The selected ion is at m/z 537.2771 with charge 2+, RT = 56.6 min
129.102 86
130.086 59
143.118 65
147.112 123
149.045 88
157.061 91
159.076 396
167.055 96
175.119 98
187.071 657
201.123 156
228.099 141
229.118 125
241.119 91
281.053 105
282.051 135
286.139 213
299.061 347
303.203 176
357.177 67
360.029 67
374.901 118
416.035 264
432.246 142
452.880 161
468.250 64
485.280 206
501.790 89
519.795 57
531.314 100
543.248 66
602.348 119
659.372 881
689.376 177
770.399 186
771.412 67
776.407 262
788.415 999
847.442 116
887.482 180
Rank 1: DAVEGAVEGVK (0.99)
Matched intensity: 61%; Backbone bonds with an ion: 8 of 10; Protein match: UPF0337 protein SP_1805 (SP_1805, Q97P39); Taxon: Streptococcus pneumoniae; Precursor neutral mass: 1072.540 Da; Order taken from the database: D1-A2, G9-V10
Fragment ions:
  129.102 y1-H2O
  130.086 y1-NH3
  147.112 y1
  159.076 a2
  187.071 b2
  201.123 int VE-CO
  229.118 int VE
  286.139 b3
  303.203 y3
  357.177 int AVEG
  432.246 y4
  531.314 y5
  602.348 y6
  659.372 y7
  770.399 y8-H2O
  788.415 y8
  887.482 y9

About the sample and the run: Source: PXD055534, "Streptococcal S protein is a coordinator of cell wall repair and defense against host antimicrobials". Origin (species): Streptococcus pneumoniae D39. The sample: strain: D39; material: cell lysate; medium: C+Y medium; time: exponential phase (OD600 0.2); extract: GFP-Trap pull-down. Digestion enzyme: trypsin. Mass spectrometer used: Orbitrap Exploris 480.